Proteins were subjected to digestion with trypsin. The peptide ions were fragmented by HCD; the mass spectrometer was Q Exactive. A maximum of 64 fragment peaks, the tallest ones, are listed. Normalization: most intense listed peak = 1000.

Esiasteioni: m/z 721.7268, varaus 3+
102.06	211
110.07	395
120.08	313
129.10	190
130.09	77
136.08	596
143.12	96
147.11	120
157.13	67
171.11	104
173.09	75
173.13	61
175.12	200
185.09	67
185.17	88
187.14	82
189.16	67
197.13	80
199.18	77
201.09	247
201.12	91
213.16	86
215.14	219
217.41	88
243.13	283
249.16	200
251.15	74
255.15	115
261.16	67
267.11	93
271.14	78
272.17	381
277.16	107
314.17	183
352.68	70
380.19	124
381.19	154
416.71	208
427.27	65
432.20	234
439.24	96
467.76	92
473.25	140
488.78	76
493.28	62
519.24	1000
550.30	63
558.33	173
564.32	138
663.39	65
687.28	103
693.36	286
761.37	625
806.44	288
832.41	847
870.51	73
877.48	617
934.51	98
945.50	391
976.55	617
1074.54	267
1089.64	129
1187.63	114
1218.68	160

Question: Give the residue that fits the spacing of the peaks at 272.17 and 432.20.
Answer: A difference of 160.03 is observed; it matches cysteine (C) with carbamidomethylation, residue mass 160.03.

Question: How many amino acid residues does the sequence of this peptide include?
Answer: Peptide length = 18 residues.

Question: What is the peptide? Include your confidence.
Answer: AEILHEIAVLELAK[GG]SC[Carbamidomethyl]PR, 0.99

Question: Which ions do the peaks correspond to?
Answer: y4 (519.24), y6 (832.41), y5 (761.37), b9 (976.55), b8 (877.48), H immonium (110.07), y7 (945.50), y2 (272.17), b7 (806.44), b6 (693.36), int EI (243.13), y8 (1074.54), b2 (201.09), y3 (432.20), int EI-CO (215.14), E immonium (102.06), y6++ (416.71), y1 (175.12), b3 (314.17), b11 (1218.68), y5++ (381.19), y7++ (473.25), b5 (564.32), b10 (1089.64), int LHE (380.19), y2-NH3 (255.15), y9 (1187.63), int AV (171.11), b8++ (439.24), int AV-CO (143.12), int HE (267.11), int VL-CO (185.17), int VL (213.16), b9++ (488.78), a2 (173.09), int LH (251.15), int LAK[GG] (427.27), int EILH (493.28)

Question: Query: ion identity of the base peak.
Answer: The identity of the m/z 519.24 peak is y4: the last 4 residues (SCPR), charge 1+.

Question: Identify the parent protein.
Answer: Serine/threonine-protein kinase 17B (STK17B, O94768), residues 75 to 92.